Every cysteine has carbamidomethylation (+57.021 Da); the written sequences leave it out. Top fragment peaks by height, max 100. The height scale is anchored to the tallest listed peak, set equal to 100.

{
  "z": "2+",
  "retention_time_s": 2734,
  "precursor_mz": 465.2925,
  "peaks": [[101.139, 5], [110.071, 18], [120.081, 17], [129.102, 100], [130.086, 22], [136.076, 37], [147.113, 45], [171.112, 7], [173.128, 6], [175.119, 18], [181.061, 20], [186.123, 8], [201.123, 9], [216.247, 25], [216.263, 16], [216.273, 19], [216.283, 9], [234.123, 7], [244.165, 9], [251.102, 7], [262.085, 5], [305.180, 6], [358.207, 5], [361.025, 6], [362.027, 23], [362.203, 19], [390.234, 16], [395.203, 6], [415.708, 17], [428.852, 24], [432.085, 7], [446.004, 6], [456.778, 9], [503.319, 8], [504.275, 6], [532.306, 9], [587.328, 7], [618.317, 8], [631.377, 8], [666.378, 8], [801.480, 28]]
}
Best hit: KGIVGIGTGK (prob. 0.99)
Intensity explained: 40% | Cleavages seen: 7 of 9 | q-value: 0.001 | Order not fixed by the main ion series: G5-I6, T8-G9
Labelled peaks: y1-H2O 129.102, y1-NH3 130.086, y1 147.113, b2 186.123, y3 305.180, y4 362.203, parent-NH3++ 456.778, y6 532.306, y7 631.377, y9 801.480

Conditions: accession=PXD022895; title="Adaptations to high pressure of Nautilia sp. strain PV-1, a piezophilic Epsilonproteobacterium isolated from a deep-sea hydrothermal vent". The sample was sourced from Nautilia sp. PV-1. Sample conditions: strain: PV-1; material: cells; genome: NZ_CP026530. enzyme=trypsin. For these measurements the instrument was Q Exactive HF.